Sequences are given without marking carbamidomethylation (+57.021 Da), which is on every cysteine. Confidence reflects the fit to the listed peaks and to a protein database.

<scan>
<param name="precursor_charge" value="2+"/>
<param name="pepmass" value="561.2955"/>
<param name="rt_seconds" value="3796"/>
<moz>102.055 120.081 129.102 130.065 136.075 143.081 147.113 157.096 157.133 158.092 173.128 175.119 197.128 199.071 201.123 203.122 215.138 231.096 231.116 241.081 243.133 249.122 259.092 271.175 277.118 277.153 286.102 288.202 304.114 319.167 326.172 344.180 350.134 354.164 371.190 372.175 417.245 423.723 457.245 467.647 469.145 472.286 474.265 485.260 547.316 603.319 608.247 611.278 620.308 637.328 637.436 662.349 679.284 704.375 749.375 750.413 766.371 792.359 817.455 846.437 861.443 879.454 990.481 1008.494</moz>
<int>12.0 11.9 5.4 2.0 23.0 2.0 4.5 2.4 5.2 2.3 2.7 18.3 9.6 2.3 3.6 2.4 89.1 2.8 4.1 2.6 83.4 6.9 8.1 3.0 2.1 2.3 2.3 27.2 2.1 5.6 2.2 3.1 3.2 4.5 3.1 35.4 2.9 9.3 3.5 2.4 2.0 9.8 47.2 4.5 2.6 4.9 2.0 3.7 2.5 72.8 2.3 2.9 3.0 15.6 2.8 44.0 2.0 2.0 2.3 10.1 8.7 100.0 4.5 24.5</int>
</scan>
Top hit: LEELYGEIR (secure, 99%)
Modified residues: none; Molecular formula: C50H80N12O17; Precursor mass error: +0.0 ppm; Explained intensity: 80%; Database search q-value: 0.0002
Fragment annotation: imm. E (102.055) | imm. Y (136.075) | y1-NH3 (158.092) | y1 (175.119) | a2 (215.138) | int. EE-CO (231.096) | int. EE-H2O (241.081) | b2 (243.133) | int. EE (259.092) | y2-NH3 (271.175) | int. LY (277.153) | y2 (288.202) | y5^2 (319.167) | a3 (344.180) | int. YGE (350.134) | b3-H2O (354.164) | b3 (372.175) | y3 (417.245) | y4 (474.265) | b4 (485.260) | y5 (637.328) | y6 (750.413) | y7-H2O (861.443) | y7 (879.454) | y8-H2O (990.481) | y8 (1008.494)
Likely interfering peptide: ESSITMPSIR, charge 2, m/z 560.79; its peaks: b3 (304.114) | y4 (472.286) | y6 (704.375) | y7 (817.455)

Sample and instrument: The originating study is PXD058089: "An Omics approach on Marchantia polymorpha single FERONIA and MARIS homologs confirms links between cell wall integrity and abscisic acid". Sample from Marchantia polymorpha. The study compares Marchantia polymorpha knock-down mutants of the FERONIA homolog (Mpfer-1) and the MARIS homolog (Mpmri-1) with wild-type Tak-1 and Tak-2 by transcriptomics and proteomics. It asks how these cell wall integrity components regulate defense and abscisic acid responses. The sample: run type: fraction series; material: thallus with rhizoids; pooled conditions: Tak-1, Tak-2, Mpfer-1, Mpmri-1; extract: strong cation exchange fractionation; fraction: SCX fraction 6. Proteins were digested with trypsin. MS instrument: Q Exactive Plus | fragmentation: HCD.